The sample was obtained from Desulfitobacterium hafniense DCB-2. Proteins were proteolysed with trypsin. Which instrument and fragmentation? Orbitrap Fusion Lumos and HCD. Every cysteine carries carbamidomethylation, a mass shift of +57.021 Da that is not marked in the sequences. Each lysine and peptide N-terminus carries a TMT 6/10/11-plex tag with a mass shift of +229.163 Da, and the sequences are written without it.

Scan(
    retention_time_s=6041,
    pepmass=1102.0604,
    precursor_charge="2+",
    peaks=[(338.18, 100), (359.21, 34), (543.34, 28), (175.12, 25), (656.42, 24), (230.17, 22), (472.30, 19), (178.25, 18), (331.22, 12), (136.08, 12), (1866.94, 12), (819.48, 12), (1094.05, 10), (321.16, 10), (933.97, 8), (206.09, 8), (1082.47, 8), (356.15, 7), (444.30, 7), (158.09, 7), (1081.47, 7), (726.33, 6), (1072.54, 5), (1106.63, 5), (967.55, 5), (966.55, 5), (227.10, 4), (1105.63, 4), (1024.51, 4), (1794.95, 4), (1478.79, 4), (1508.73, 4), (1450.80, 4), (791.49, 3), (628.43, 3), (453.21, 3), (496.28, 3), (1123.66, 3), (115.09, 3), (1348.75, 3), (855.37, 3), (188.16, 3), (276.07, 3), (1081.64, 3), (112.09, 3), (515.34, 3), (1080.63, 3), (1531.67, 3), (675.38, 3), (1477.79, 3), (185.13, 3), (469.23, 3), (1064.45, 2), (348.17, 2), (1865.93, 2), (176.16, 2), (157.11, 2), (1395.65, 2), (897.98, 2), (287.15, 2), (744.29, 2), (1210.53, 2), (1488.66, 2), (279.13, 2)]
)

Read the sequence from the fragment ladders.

The precursor m/z of 1102.0604 at charge 2+ translates to a neutral mass of 2202.106 Da.

y ions in order from the C-terminus, measured from water plus a proton (19.018):
y1 175.12: +156.10 = R
y2 338.18: +163.06 = Y
y3 453.21: +115.03 = D
y5 726.33: +273.12 = possibly C(+57.02) + L/I, or S + W
y6 855.37: +129.04 = E
y8 1081.47: +226.10 = possibly E + P
Gap between the last y ion and the whole peptide (MH+): 1121.64 = a gap of unknown composition

b ladder from the N-terminus, baseline proton = 1.007:
b1 359.21: +358.20 = E with the terminal +229.16
b2 472.30: +113.09 = L/I
b3 543.34: +71.04 = A
b4 656.42: +113.08 = L/I
b5 819.48: +163.06 = Y
b6 966.55: +147.07 = F
b(n) 1348.75: +382.20 = a gap of unknown composition
b(n) 1477.79: +129.04 = E
b(n) 1865.93: +388.14 = a gap of unknown composition
Step from the final b ion to the whole peptide (MH+ - H2O): 319.17 = possibly R + Y

Given the precursor mass, the b ion at 966.55 and the y ion at 1081.47 break bonds that are 156.10 apart: R

These steps get as far as ELALYFR[gap 226.10]E[gap 273.12]DYR, leaving the gaps open. Leu and Ile weigh the same, so both are written L.

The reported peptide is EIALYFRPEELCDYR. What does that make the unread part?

226.10 Da is PE, whose residues add up to 226.095.
273.12 Da is LC(+57.02), whose residues add up to 273.115.
Total: 2202.098 Da calculated, 2202.106 Da from the precursor.

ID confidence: 99%
Annotated peaks:
112.09 → imm(R-NH3)
136.08 → imm(Y)
157.11 → y1-H2O
158.09 → y1-NH3
175.12 → y1
185.13 → IA internal
227.10 → PE internal
230.17 → cleaved tag
276.07 → CD internal
321.16 → y2-NH3
331.22 → a1
338.18 → y2
356.15 → PEE internal
359.21 → b1
444.30 → a2
453.21 → y3
469.23 → PEEL internal
472.30 → b2
515.34 → a3
543.34 → b3
628.43 → a4
656.42 → b4
726.33 → y5
744.29 → PEELCD internal
791.49 → a5
819.48 → b5
855.37 → y6
966.55 → b6
967.55 → b6 iso1
1081.47 → y8
1082.47 → y8 iso1
1105.63 → b7-NH3
1106.63 → b7-NH3 iso1
1348.75 → b9
1477.79 → b10
1478.79 → b10 iso1
1865.93 → b13